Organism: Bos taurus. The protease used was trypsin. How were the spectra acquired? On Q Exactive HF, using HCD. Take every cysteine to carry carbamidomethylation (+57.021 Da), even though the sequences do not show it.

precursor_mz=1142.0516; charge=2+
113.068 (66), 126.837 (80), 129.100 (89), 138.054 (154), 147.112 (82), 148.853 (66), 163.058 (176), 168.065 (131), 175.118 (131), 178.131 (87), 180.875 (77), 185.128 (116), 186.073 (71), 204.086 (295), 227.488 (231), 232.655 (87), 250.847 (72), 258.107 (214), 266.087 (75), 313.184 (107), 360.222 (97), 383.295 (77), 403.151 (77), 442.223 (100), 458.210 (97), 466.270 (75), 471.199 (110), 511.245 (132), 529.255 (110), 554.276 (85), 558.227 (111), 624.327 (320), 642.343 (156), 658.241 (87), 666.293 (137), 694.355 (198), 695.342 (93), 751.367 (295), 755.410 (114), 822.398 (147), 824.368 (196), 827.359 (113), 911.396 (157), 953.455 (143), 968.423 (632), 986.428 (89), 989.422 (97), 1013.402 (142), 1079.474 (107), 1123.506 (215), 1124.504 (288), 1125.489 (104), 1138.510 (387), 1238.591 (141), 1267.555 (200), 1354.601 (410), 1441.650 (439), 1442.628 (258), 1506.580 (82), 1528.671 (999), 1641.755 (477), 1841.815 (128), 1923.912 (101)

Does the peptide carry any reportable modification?
No, none.

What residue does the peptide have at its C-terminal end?
R (arginine).

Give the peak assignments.
175.118 is y1+ +R | 666.293 is y6+ | 824.368 is y8+ +GT | 911.396 is y9+ +S | 968.423 is y10+ +G | 1138.510 is y12+ +GL | 1267.555 is y13+ +E | 1354.601 is y14+ +S | 1441.650 is y15+ +S | 1528.671 is y16+ +S | 1641.755 is y17+ +L | 185.128 is b2+ +AI | 313.184 is b3+ +Q | 442.223 is b4+ +E | 529.255 is b5+ +S | 642.343 is b6+ +L | 511.245 is b5-H2O+ | 624.327 is b6-H2O+ | 258.107 is int(QE)

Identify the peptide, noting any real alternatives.
AIQESLLSSSEGLGSGTSSETSR [99%]

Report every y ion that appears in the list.
y1, y6, y8, y9, y10, y12, y13, y14, y15, y16 and y17.

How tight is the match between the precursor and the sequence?
The error is +0.6 ppm, given a calculated m/z of 1142.0510.